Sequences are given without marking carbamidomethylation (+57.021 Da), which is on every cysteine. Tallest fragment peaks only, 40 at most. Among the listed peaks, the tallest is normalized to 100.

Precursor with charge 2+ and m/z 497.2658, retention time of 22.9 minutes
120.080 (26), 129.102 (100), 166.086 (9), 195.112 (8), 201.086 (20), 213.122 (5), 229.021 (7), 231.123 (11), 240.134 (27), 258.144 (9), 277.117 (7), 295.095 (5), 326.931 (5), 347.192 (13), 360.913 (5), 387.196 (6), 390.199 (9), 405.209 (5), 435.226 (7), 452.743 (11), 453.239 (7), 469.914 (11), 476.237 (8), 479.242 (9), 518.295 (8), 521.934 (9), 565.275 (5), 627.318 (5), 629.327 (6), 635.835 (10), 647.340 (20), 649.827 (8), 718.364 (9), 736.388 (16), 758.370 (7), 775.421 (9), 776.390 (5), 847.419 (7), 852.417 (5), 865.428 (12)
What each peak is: 347.192 [y3], 476.237 [y4], 736.388 [y6], 865.428 [y7], 258.144 [b2], 405.209 [b3], 518.295 [b4], 647.340 [b5], 775.421 [b6], 452.743 [b7²⁺], 201.086 [y2-H2O], 718.364 [y6-H2O], 847.419 [y7-H2O], 240.134 [b2-H2O], 387.196 [b3-H2O], 629.327 [b5-H2O], 277.117 [EF internal], 390.199 [EFI internal], 120.080 [imm F]
First choice: KEFIEKEA
Confidence: confident, 99%
Theoretical neutral mass: 992.5179 Da
Backbone bonds with an ion: 7 of 7
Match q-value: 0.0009
From protein: Early endosome antigen 1 (EEA1, Q15075)
Residues: 1209-1216
Species: Homo sapiens
Precursor neutral mass: 992.517 Da

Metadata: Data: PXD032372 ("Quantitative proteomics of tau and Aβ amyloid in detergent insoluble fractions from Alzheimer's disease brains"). Taxon: Homo sapiens. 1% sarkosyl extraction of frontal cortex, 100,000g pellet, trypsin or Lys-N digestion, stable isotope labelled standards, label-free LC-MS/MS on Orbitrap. Sample conditions: material: frontal cortex; clinical group: Alzheimer's disease. Peptides were produced with Lys-N as the protease. The fragmentation method was HCD, and the measurements were made on Orbitrap Eclipse.